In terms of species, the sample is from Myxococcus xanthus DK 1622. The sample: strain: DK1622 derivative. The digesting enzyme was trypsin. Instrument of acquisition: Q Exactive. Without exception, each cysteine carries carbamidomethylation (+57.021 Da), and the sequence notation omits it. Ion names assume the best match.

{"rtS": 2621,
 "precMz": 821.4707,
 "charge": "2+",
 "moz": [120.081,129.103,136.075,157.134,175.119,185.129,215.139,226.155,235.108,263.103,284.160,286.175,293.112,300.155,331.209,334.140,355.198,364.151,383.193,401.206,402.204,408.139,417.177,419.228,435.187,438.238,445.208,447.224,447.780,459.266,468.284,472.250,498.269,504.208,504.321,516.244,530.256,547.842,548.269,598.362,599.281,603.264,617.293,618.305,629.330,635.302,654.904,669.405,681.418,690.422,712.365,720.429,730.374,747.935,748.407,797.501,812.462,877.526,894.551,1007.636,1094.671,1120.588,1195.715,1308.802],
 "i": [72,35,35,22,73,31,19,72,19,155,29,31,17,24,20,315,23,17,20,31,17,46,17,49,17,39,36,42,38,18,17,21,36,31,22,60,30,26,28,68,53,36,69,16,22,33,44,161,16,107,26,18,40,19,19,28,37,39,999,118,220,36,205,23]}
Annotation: 175.119 [y1]; 331.209 [y3]; 459.266 [y4]; 669.405 [y6]; 797.501 [y7]; 894.551 [y8]; 447.780 [y8 2+]; 1007.636 [y9]; 504.321 [y9 2+]; 1094.671 [y10]; 547.842 [y10 2+]; 1195.715 [y11]; 598.362 [y11 2+]; 1308.802 [y12]; 654.904 [y12 2+]; 690.422 [y13 2+]; 747.935 [y14 2+]; 263.103 [b2]; 334.140 [b3]; 447.224 [b4]; 548.269 [b5]; 635.302 [b6]; 877.526 [y8-NH3]; 681.418 [y13-H2O 2+]; 530.256 [b5-H2O]; 617.293 [b6-H2O]; 730.374 [b7-H2O]; 235.108 [a2]; 419.228 [a4]; 812.462 [precursor-H2O 2+]; 157.134 [int AL-CO]; 185.129 [int AL]; 215.139 [int LT]; 226.155 [int PK]; 286.175 [int ALT]; 300.155 [int DAL]; 401.206 [int DALT]; 120.081 [imm. F]
Assignment: FDALTSLPKPIQGVR - 0.99
Mods: none
Chemical formula: C75H124N20O21
Calculated monoisotopic mass: 1640.9250 Da
Precursor error: +1.1 ppm
Cleavages seen: 12 of 14
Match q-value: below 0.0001
From protein: Lipoprotein (MXAN_7332, Q1CVX8)
Protein positions: 167-181
Protein's organism: Myxococcus xanthus
Observed mass: 1640.927 Da
Residues the ladder does not order: P10-I11, G13-V14